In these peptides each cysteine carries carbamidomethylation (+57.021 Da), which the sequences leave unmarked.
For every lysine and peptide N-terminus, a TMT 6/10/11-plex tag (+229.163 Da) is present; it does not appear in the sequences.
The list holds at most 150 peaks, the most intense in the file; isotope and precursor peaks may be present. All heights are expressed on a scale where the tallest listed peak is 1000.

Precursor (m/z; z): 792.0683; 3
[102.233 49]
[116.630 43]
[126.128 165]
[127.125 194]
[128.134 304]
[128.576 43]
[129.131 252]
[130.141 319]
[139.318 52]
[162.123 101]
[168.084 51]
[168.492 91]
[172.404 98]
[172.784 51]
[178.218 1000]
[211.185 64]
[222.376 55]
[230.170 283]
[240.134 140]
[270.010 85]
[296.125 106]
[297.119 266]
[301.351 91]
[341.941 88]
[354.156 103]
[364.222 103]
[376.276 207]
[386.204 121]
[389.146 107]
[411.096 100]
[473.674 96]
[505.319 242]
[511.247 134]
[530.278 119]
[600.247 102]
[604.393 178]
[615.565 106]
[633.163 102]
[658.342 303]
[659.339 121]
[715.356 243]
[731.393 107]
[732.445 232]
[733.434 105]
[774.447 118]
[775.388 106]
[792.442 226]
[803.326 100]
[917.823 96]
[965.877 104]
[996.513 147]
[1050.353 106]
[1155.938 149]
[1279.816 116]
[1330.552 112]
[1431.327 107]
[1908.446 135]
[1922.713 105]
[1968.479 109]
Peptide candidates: {"DQGQGPSQESAAEQGAVEK": 0.90}
Modifications: only the fixed ones
Monoisotopic mass: 2373.1814 Da
Precursor mass error: +0.7 ppm
Backbone bonds with an ion: 7 of 18
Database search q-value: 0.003
Observed mass: 2373.183 Da
Ion assignments: 126.128 [tag reporter] | 127.125 [tag reporter] | 128.134 [tag reporter] | 129.131 [tag reporter] | 130.141 [tag reporter] | 230.170 [whole tag] | 376.276 [y1] | 505.319 [y2] | 530.278 [b3] | 604.393 [y3] | 658.342 [b4] | 659.339 [b4 isotope] | 715.356 [b5] | 732.445 [y5]

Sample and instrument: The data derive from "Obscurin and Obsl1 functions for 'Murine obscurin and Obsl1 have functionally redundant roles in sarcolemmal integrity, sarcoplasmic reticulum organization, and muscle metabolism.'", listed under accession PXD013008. Taxon: Mus musculus. The study asks what unique and redundant roles obscurin and its homolog Obsl1 play in skeletal muscle, using obscurin knockout, muscle-specific Obsl1 knockout and double knockout mice. Tibialis anterior and soleus muscle proteomes were compared between control and knockout genotypes using isobaric labelling with all genotypes multiplexed in one set per muscle. Experimental condition: run type: fraction series; material: soleus muscle. Proteins were proteolysed with trypsin. Fragment spectra were generated by HCD and measured on LTQ Orbitrap Elite.